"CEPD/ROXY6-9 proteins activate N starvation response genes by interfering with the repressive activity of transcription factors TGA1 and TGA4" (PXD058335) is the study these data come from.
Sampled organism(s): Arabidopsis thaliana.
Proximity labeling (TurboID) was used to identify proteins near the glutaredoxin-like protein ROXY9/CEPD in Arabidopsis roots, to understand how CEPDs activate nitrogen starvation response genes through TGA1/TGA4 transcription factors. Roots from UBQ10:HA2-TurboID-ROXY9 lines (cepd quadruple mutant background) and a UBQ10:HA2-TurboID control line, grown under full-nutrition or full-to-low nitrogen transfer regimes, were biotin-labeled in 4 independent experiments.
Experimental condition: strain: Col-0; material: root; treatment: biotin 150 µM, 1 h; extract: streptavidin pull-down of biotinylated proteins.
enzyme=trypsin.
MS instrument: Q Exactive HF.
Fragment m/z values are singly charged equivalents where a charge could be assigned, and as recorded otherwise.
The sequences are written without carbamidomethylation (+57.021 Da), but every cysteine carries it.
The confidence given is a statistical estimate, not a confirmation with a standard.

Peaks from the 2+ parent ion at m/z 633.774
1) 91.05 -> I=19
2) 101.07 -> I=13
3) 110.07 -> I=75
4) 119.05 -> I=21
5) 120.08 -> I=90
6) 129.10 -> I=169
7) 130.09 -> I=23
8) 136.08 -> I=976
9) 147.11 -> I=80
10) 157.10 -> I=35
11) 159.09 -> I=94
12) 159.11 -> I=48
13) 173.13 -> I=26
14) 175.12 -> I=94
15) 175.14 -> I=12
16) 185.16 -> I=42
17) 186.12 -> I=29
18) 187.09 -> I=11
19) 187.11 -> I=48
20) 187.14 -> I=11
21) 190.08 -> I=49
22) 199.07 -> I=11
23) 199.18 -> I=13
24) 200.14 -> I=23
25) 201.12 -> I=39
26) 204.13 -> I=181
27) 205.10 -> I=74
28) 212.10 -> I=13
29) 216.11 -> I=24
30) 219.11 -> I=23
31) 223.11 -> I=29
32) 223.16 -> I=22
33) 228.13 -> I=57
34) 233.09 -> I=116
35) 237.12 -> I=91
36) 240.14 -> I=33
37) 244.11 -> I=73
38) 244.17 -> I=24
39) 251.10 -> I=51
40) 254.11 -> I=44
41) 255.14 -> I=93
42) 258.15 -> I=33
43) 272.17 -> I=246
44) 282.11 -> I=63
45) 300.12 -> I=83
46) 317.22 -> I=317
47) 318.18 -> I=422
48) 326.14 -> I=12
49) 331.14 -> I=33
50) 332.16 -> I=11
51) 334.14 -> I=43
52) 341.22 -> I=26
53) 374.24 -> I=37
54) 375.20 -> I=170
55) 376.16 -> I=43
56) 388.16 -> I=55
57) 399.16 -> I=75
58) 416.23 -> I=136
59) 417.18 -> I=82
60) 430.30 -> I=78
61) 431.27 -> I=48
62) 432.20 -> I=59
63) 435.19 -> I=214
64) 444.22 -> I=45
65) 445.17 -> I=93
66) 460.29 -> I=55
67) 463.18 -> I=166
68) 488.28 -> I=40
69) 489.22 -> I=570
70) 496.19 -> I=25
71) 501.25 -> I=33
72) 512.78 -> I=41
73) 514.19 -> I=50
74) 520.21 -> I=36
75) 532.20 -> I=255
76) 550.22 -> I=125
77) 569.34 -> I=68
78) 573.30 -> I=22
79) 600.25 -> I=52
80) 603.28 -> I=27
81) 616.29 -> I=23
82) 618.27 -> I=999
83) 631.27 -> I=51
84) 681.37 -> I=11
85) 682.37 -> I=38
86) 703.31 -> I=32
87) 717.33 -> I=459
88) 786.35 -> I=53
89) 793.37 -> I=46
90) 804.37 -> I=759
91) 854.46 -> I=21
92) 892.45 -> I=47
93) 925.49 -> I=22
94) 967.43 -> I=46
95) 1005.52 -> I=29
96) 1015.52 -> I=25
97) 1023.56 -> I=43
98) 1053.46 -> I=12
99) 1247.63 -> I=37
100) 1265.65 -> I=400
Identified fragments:
Imm-Q	101.07
Imm-Y	136.08
internal SV-CO	159.11
y1	175.12
internal SV	187.11
b2	199.07
internal YS-CO	223.11
internal YS-H2O	233.09
internal YS	251.10
y2-NH3	255.14
y2	272.17
b3-H2O	282.11
b3	300.12
y3	432.20
a4	435.19
b4-H2O	445.17
b4	463.18
y4	489.22
b5-H2O	532.20
b5	550.22
y5-H2O	600.25
y5	618.27
b6-H2O	631.27
y6	717.33
y7-H2O	786.35
y7	804.37
y8	967.43
Possible sequences:
- [-17.0265]-QSTYSVEGCPR: near certain
Formula: C52H79N15O20S
Calculated mass: 1265.5347 Da
Intensity explained: 57%
Cleavages seen: 9 of 10
Neutral mass: 1265.533 Da
Stretches of unproven order: Q1-S2